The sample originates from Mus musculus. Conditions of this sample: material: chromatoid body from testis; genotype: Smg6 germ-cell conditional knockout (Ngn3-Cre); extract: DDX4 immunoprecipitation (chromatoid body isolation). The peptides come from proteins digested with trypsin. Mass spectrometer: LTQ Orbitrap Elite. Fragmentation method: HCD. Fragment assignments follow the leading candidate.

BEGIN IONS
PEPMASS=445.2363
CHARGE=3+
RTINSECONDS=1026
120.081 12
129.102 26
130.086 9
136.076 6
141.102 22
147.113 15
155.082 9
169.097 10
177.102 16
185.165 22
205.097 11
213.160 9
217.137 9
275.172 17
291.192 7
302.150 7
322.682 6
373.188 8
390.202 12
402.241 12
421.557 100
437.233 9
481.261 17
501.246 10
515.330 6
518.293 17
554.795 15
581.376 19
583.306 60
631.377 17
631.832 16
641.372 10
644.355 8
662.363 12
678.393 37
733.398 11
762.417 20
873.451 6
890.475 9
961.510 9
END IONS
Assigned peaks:
147.113: y1 +K
275.172: y3 +GA
390.202: y4 +D
518.293: y5 +K
631.377: y6 +L
762.417: y7 +M
890.475: y8 +Q
961.510: y9 +A
481.261: y9^2+
554.795: y10^2+ +F
583.306: y11^2+ +G
631.832: y12^2+ +P
421.557: y12^3+
169.097: b2 +AP
373.188: b4 +GF
129.102: y1-H2O
130.086: y1-NH3
873.451: y8-NH3
437.233: y8-NH3^2+
141.102: a2
155.082: internal PG
177.102: internal GF-CO
205.097: internal GF
302.150: internal PGF
501.246: internal PGFAQ
120.081: Imm-F
Proposed peptide: APGFAQMLKDGAK - 99%
Modified residues: none | Molecular formula: C59H96N16O17S | Cleavages seen: 11 of 12 | Measured neutral mass: 1332.687 Da | Stretches of unproven order: G11-A12